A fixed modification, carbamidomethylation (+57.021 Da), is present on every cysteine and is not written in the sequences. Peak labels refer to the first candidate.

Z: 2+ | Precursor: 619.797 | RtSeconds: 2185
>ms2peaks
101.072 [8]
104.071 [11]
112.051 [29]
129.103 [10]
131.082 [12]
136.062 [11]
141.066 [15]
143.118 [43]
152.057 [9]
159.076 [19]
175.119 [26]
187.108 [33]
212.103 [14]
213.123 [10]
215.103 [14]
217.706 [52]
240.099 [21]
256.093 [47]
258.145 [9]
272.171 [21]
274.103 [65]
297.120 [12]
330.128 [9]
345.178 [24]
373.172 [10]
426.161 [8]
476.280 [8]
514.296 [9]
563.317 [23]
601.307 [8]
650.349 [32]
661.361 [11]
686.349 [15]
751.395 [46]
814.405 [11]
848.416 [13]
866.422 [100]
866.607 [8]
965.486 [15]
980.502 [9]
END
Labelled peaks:
- 175.119: y1 +R
- 476.280: y4 +STL
- 563.317: y5 +S
- 650.349: y6 +S
- 751.395: y7 +T
- 866.422: y8 +D
- 965.486: y9 +V
- 159.076: b2 +AS
- 274.103: b3 +D
- 373.172: b4 +V
- 848.416: y8-H2O
- 141.066: b2-H2O
- 256.093: b3-H2O
- 131.082: a2
- 345.178: a4
- 187.108: DV-CO internal
- 215.103: DV internal
- 330.128: DVD internal
Match: ASDVDTSSSTLR
Est. probability: 99%
Matched intensity: 60% | Backbone bonds with an ion: 8 of 11 | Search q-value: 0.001 | Protein: Msx2-interacting protein (SPEN, Q96T58) | Taxon: Homo sapiens | Measured neutral mass: 1237.579 Da

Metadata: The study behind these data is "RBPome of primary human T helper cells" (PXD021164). The sample was sourced from Homo sapiens. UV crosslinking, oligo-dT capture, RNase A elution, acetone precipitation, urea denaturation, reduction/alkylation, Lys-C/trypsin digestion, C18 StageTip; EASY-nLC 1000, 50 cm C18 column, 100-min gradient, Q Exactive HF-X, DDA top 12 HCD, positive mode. Sample details: material: CD4+ T helper cells (TH0 culture); treatment: UV crosslinking; extract: oligo-dT RNA interactome capture eluate, RNase treated. The peptides come from proteins digested with trypsin. Fragment ions were generated by HCD.